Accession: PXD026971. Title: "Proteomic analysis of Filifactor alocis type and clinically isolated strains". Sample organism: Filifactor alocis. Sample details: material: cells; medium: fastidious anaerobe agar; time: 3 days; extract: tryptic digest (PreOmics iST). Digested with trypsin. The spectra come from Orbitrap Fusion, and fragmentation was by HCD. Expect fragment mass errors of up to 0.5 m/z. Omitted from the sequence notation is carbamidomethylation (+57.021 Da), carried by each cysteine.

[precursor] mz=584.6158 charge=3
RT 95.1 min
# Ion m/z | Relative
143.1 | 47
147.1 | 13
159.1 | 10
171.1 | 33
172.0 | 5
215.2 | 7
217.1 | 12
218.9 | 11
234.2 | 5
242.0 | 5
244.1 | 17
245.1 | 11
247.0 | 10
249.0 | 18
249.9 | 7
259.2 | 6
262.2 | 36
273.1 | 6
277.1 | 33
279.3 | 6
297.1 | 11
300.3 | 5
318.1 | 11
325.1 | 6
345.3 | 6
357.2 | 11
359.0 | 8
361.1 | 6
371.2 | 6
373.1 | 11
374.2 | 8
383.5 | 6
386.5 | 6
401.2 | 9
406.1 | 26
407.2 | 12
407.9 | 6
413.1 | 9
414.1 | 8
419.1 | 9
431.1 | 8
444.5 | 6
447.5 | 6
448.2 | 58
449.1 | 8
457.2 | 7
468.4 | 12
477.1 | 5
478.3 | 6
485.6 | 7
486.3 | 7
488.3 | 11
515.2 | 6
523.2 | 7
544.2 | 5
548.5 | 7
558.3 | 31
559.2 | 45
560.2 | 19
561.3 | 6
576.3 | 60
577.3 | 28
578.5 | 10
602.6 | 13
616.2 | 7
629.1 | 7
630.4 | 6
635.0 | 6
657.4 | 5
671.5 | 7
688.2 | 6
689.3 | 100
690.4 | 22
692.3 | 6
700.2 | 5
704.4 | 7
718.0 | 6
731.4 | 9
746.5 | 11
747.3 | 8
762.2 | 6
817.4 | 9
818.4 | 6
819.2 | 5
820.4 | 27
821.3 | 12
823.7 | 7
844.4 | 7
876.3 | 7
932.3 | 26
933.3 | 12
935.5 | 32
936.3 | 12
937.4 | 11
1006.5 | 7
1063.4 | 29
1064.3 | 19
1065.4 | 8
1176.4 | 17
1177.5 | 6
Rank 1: AVFEELGADMIQWDK
Probability: 0.99
Mods: none; Calculated mass: 1750.8236 Da; Bonds covered: 9 of 14; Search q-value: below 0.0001; Source protein: Copper amine oxidase domain protein (HMPREF0389_01566, D6GTX6); Position in protein: 53-67; Observed mass: 1750.826 Da
Assigned peaks: 143.1 [a2]; 147.1 [y1]; 159.1 [imm. W]; 171.1 [b2]; 244.1 [y2-H2O]; 262.2 [y2]; 318.1 [b3]; 431.1 [y3-NH3]; 448.2 [y3]; 449.1 [y3 M+1]; 468.4 [y7++]; 558.3 [b5-H2O or y4-H2O]; 576.3 [y4]; 577.3 [y4 M+1]; 689.3 [y5 or b6]; 817.4 [b8]; 818.4 [b8 M+1]; 820.4 [y6]; 821.3 [y6 M+1]; 932.3 [b9]; 933.3 [b9 M+1]; 935.5 [y7]; 936.3 [y7 M+1]; 1006.5 [y8]; 1063.4 [y9 or b10]; 1176.4 [y10 or b11]